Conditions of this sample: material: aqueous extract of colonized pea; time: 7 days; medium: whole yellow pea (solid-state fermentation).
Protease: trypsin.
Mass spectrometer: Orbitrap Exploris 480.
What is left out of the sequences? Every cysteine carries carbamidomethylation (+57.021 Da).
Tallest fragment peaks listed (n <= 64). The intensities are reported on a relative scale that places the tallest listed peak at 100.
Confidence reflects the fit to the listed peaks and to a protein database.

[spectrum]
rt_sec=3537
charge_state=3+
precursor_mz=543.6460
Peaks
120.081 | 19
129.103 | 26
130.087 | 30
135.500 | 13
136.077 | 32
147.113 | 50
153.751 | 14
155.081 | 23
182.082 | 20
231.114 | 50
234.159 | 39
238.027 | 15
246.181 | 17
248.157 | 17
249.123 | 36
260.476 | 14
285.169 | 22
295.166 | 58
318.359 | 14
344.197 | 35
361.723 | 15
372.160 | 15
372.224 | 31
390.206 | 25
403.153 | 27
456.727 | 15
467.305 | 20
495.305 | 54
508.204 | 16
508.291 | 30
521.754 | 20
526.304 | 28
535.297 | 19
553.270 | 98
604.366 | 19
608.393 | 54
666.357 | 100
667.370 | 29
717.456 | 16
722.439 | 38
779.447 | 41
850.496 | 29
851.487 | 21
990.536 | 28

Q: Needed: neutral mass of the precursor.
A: That works out to 1627.916 Da: (m/z − 1.00728) × 3.

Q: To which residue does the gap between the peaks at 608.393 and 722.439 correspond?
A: Observed difference: 114.046. Matching residue: asparagine (N). Residue mass: 114.043.

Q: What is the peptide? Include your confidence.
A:
#1 RQPLLNQLLYNTR (0.99)

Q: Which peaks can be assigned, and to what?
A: 136.077 Y immonium, 248.157 b4(2+), 285.169 b2, 361.723 b6(2+), 390.206 y3, 495.305 b4, 553.270 y4, 608.393 b5, 666.357 y5, 722.439 b6, 779.447 y6, 850.496 b7

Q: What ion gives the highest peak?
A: mz=666.357; ion=y5; description=the last 5 residues (LYNTR), charge 1+